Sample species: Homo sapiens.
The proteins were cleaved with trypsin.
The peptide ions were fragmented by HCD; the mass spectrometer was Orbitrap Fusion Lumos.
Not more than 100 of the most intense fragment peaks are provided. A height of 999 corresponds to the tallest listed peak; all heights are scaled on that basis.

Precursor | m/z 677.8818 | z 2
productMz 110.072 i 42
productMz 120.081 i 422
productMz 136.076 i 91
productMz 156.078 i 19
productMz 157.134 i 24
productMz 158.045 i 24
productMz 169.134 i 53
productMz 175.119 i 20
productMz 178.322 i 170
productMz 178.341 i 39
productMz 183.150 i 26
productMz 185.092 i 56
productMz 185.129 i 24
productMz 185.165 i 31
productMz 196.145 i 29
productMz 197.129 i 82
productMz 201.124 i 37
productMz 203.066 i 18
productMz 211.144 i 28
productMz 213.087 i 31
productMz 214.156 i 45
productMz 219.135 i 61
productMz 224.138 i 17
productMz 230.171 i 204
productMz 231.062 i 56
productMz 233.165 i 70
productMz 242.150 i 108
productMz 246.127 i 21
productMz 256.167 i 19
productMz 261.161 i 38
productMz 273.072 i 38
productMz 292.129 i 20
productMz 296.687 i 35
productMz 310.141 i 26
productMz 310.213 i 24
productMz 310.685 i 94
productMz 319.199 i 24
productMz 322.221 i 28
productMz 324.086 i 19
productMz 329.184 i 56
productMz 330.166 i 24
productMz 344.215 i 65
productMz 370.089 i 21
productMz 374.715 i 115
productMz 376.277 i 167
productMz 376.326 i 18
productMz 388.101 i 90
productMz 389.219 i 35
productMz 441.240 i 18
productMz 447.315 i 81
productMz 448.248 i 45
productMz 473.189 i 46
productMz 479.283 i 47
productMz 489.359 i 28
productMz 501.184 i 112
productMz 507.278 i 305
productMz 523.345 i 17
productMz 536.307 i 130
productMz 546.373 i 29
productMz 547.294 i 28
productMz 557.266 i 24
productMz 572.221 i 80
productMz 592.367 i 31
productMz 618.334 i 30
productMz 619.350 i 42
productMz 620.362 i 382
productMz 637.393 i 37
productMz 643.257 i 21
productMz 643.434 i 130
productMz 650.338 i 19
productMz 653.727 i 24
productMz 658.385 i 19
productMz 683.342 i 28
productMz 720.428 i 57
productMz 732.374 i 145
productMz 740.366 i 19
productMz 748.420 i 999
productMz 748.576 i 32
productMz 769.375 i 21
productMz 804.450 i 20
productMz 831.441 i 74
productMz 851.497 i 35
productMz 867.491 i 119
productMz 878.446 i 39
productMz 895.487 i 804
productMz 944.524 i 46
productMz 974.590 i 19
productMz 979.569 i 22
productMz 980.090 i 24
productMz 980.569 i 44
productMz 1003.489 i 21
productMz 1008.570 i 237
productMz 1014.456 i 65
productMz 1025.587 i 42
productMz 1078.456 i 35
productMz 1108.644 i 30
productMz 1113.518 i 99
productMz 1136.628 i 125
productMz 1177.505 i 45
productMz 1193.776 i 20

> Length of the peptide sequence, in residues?
The peptide is 9 residues long.

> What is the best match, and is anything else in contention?
[TMT6plex]-NYIQFLQIS
Est. probability: 99%

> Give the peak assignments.
y2+ 219.135; b1+ 344.215; b2+ 507.278; b3+ 620.362; b4+ 748.420; b5+ 895.487; b6+ 1008.570; b7+ 1136.628; y2-H2O+ 201.124; y3-H2O+ 329.184; y3-NH3+ 330.166; a2+ 479.283; a3+ 592.367; a4+ 720.428; a5+ 867.491; a7+ 1108.644; int(IQ-CO) 214.156; int(FL-CO) 233.165; int(IQ) 242.150; int(FL) 261.161; int(IQF) 389.219; Imm-F 120.081; Imm-Y 136.076; whole tag 230.171

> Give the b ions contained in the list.
b1, b2, b3, b4, b5, b6 and b7.

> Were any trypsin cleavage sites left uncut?
No site was missed.